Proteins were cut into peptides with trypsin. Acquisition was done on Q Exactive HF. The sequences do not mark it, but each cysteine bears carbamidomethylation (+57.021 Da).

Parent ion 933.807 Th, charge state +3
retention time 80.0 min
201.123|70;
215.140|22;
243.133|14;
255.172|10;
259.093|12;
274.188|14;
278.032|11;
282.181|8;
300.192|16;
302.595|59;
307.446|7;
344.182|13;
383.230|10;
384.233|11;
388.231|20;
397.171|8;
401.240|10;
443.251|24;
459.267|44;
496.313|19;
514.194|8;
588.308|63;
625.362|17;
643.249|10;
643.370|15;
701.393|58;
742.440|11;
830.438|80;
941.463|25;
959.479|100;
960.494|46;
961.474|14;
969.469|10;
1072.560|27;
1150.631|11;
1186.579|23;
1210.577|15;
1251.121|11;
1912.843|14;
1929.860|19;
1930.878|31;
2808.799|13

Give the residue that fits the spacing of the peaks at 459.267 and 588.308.
The difference is 129.041, which corresponds to glutamate (E), residue mass 129.043.

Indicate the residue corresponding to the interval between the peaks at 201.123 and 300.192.
The distance between the peaks is 99.069, which fits the residue mass of valine (V), 99.068.

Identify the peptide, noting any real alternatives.
SLVTLEVKPWDDETNLEELEANVR (confidence 0.99)

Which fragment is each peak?
b2 at 201.123, int(TL) at 215.140, int(LE) at 243.133, int(EE) at 259.093, y2 at 274.188, b3-H2O at 282.181, b3 at 300.192, int(TLE) at 344.182, b4-H2O at 383.230, y3 at 388.231, b4 at 401.240, int(VTLE) at 443.251, y4 at 459.267, b5-H2O at 496.313, int(PWDD) at 514.194, y5 at 588.308, b6-H2O at 625.362, b6 at 643.370, y6 at 701.393, b7 at 742.440, y7 at 830.438, y8-H2O at 941.463, y8 at 959.479, y9 at 1072.560, y16-NH3 at 1912.843, y16 at 1929.860, y16+i at 1930.878

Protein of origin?
Elongation factor 1-beta (ASPBRDRAFT_120976, A0A1L9UQJ0), residues 141 to 164.

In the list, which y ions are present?
y2, y3, y4, y5, y6, y7, y8, y9 and y16.